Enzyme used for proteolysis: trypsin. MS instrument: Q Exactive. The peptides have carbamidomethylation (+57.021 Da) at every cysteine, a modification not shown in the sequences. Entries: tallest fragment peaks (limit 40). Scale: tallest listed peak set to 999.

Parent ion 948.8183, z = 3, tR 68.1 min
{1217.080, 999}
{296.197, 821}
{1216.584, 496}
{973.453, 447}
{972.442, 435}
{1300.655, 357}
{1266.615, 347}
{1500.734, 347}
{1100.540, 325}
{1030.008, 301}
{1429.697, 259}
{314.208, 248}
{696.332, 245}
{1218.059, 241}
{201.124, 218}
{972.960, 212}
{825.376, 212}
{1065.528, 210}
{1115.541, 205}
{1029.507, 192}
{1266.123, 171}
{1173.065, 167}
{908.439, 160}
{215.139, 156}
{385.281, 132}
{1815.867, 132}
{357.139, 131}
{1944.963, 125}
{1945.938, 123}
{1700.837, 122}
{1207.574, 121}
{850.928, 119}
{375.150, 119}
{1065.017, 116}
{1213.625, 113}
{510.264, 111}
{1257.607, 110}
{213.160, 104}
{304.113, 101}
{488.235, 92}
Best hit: VTLVSDTALEDSLAESLKFEGETFSR [very high]
Modifications: none; Chemical formula: C124H198N30O46; Share of listed intensity explained: 91%; Backbone bonds with an ion: 19 of 25; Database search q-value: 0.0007
Peak annotations:
201.12  b2
213.16  int LV
215.14  int TL
296.20  b3-H2O
304.11  int SDT
314.21  b3
375.15  int SDTA
510.26  y4
696.33  y6
825.38  y7
850.93  y15 2+
908.44  y16 2+
972.44  y8
972.96  y17 2+
973.45  y8 isotope
1029.51  y18 2+
1030.01  y18 2+ isotope
1065.02  y19 2+
1065.53  y19 2+ isotope
1100.54  y9
1115.54  y20 2+
1173.07  y21 2+
1207.57  y22-H2O 2+
1213.63  y10
1216.58  y22 2+
1217.08  y22 2+ isotope
1257.61  y23-NH3 2+
1266.12  y23 2+
1266.62  y23 2+ isotope
1300.66  y11
1429.70  y12
1500.73  y13
1700.84  y15
1815.87  y16